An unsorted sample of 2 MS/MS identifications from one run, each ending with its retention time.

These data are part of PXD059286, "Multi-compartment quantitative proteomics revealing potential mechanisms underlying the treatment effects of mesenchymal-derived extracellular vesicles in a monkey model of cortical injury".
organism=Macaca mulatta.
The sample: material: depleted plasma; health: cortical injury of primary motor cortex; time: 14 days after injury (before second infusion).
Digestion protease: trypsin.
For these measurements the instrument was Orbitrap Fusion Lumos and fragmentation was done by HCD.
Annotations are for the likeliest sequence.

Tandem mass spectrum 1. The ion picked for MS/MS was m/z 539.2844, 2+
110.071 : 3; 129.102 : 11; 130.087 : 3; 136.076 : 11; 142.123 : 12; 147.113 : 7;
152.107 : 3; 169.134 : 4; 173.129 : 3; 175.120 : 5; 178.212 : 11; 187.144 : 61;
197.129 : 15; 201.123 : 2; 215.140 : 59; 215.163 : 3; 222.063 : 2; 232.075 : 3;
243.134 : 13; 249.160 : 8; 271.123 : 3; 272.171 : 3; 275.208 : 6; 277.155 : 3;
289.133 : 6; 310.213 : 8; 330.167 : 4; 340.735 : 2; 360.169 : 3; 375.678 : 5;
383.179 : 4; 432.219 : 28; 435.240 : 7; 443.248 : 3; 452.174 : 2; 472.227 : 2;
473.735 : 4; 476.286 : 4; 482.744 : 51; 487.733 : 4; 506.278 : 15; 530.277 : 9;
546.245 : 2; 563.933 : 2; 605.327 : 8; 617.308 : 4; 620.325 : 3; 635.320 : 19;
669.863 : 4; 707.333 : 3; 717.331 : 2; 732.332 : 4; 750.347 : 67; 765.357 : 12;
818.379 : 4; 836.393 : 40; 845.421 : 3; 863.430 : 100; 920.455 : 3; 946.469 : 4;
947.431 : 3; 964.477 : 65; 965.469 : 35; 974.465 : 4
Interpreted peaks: 147.113 is y1 | 275.208 is y2 | 435.240 is y3 | 506.278 is y4 | 635.320 is y5 | 750.347 is y6 | 375.678 is y6²⁺ | 863.430 is y7 | 432.219 is y7²⁺ | 964.477 is y8 | 482.744 is y8²⁺ | 215.140 is b2 | 443.248 is b4 | 129.102 is y1-H2O | 130.087 is y1-NH3 | 617.308 is y5-H2O | 732.332 is y6-H2O | 845.421 is y7-H2O | 946.469 is y8-H2O | 473.735 is y8-H2O²⁺ | 197.129 is b2-H2O | 310.213 is b3-H2O | 187.144 is a2 | 530.277 is precursor-H2O²⁺ | 232.075 is internal-AC(+57.02) | 289.133 is internal-C(+57.02)K | 330.167 is internal-TLD | 360.169 is internal-AC(+57.02)K
Peptide matches:
- ITLDEAC(+57.02)KK, secure, 99%
Retention time: 34.1 min

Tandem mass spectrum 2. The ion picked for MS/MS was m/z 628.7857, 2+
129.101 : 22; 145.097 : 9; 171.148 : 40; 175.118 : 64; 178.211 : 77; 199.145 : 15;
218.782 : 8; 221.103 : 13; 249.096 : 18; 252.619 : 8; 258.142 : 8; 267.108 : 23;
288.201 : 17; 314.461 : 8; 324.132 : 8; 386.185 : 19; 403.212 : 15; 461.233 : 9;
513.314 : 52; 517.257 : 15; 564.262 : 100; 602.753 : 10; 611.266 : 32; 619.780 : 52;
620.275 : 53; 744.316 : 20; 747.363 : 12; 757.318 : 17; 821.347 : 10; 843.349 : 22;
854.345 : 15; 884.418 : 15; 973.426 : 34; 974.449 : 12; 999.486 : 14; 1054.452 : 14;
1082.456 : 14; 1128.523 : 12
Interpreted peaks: 175.118 is y1 | 403.212 is y3 | 517.257 is y4 | 564.262 is y9²⁺ | 267.108 is b2 | 324.132 is b3 | 611.266 is b5 | 854.345 is b7 | 1082.456 is b9 | 386.185 is y3-NH3 | 973.426 is y8-NH3 | 249.096 is b2-H2O | 1054.452 is a9 | 619.780 is precursor-H2O²⁺ | 620.275 is precursor-NH3²⁺
Peptide matches:
- EHGMRENPMR, secure, 99%
Retention time: 23.2 min